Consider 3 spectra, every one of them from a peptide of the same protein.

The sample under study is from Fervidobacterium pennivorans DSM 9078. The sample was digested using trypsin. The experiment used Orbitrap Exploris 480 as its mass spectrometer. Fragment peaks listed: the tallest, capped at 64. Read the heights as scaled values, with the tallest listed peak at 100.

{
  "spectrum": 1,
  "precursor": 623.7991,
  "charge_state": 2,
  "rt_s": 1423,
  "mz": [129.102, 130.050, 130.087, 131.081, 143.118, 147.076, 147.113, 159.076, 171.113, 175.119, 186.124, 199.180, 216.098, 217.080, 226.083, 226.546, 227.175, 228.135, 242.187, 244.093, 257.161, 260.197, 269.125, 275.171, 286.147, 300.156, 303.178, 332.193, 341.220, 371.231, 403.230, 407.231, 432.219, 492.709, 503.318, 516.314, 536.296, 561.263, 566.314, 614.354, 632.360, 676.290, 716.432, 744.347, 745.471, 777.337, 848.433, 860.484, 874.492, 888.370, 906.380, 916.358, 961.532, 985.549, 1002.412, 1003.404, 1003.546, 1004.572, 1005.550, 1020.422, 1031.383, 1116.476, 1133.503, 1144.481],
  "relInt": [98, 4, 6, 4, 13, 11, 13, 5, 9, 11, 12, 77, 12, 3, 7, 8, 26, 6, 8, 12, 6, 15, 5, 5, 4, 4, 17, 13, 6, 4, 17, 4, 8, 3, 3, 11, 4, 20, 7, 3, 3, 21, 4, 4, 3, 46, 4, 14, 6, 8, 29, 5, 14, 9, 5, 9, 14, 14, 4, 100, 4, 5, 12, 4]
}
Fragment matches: 175.119 [y1 +R], 303.178 [y2 +Q], 432.219 [y3 +E], 561.263 [y4 +E], 676.290 [y5 +D], 777.337 [y6 +T], 906.380 [y7 +E], 1020.422 [y8 +N], 1133.503 [y9 +L], 227.175 [b2 +LL], 341.220 [b3 +N], 888.370 [y7-H2O], 1002.412 [y8-H2O], 1003.404 [y8-NH3], 1116.476 [y9-NH3], 199.180 [a2], 216.098 [NE-CO internal], 217.080 [TD internal], 226.083 [NE-H2O internal], 228.135 [LN internal], 244.093 [NE internal]
Shortlist:
1. LLNETDEEQR | 0.99

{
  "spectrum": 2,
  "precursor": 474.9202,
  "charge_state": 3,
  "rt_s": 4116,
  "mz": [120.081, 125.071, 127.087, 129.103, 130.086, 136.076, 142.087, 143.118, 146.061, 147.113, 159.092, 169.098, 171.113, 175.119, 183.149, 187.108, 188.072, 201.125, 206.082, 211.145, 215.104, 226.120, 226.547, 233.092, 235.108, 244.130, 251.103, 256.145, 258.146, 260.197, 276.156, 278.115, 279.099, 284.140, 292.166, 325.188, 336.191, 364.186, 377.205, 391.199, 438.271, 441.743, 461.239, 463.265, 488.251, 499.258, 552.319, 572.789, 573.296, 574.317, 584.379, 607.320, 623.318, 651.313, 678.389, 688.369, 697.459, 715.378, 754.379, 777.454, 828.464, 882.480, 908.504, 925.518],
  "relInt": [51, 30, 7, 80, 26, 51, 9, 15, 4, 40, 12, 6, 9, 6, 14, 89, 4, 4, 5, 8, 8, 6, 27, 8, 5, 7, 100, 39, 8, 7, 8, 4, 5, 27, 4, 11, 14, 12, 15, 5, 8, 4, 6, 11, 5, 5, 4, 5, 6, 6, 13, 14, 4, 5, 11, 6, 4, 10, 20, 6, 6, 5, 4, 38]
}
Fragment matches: 147.113 [y1 +K], 438.271 [y3 +YK], 552.319 [y4 +N], 715.378 [y5 +Y], 828.464 [y6 +L], 925.518 [y7 +P], 463.265 [y7^2+], 215.104 [b2 +DV], 129.103 [y1-H2O], 130.086 [y1-NH3], 908.504 [y7-NH3], 187.108 [a2], 391.199 [LYN internal], 488.251 [PLYN internal], 651.313 [PLYNY internal], 136.076 [imm Y], 159.092 [imm W]
Shortlist:
1. DVPWPLYNYKK | 0.99

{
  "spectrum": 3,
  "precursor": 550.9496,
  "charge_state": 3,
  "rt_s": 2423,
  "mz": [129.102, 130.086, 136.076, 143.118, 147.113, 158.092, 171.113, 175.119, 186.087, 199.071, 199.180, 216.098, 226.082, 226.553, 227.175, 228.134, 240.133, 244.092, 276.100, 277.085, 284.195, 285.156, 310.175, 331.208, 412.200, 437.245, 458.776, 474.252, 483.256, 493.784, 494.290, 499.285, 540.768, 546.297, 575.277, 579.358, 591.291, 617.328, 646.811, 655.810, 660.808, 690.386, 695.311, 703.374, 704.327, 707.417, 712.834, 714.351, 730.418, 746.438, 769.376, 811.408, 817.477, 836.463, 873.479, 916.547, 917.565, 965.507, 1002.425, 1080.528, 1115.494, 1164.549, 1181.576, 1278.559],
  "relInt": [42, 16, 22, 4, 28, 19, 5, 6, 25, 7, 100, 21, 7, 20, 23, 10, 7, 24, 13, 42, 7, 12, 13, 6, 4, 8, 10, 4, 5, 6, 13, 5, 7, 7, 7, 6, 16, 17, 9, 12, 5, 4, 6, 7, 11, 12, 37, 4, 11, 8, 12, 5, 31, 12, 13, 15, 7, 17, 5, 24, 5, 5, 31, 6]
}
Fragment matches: 147.113 [y1 +K], 310.175 [y2 +Y], 579.358 [y4 +RL], 707.417 [y5 +Q], 836.463 [y6 +E], 965.507 [y7 +E], 483.256 [y7^2+], 1080.528 [y8 +D], 540.768 [y8^2+], 1181.576 [y9 +T], 591.291 [y9^2+], 655.810 [y10^2+ +E], 712.834 [y11^2+ +N], 769.376 [y12^2+ +L], 227.175 [b2 +LL], 129.102 [y1-H2O], 130.086 [y1-NH3], 690.386 [y5-NH3], 474.252 [y7-H2O^2+], 1164.549 [y9-NH3], 646.811 [y10-H2O^2+], 704.327 [y11-NH3^2+], 199.180 [a2], 216.098 [NE-CO internal], 226.082 [NE-H2O internal], 228.134 [LN internal], 244.092 [NE internal], 136.076 [imm Y]
Shortlist:
1. LLNETDEEQRLYK | 0.99

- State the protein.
  Uncharacterized protein (Ferpe_1340, H9UD24).

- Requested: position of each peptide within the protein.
  LLNETDEEQR (147-156), LLNETDEEQRLYK (147-159), DVPWPLYNYKK (172-182).

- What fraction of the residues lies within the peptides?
  Coverage = 24/252 residues = 10%.